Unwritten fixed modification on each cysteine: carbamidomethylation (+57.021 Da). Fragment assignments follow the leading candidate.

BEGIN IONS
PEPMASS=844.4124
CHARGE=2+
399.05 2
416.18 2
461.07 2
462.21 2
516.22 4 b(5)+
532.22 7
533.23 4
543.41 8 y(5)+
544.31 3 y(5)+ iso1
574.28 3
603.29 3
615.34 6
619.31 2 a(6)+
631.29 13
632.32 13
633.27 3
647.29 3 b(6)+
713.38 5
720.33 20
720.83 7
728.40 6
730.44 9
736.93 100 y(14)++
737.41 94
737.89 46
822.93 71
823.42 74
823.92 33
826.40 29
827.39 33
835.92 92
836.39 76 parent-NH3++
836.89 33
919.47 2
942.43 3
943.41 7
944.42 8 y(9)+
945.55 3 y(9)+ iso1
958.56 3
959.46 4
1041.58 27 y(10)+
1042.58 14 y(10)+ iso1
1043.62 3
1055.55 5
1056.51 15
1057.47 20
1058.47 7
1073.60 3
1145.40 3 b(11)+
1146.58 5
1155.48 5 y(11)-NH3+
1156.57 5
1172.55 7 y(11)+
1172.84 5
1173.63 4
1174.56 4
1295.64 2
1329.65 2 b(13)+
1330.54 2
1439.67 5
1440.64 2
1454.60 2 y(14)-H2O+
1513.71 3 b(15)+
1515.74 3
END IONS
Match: (carb)-GDGSRMPSANELAIAR
Reliability: leaning
Neutral mass: 1686.810 Da

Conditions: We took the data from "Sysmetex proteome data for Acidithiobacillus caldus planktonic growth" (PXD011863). The sample under study is from Acidithiobacillus caldus. Sample conditions: material: planktonic cells. Digest: trypsin. Instrument used: LTQ Orbitrap Elite. The fragment scans are low resolution (about ±0.5 m/z).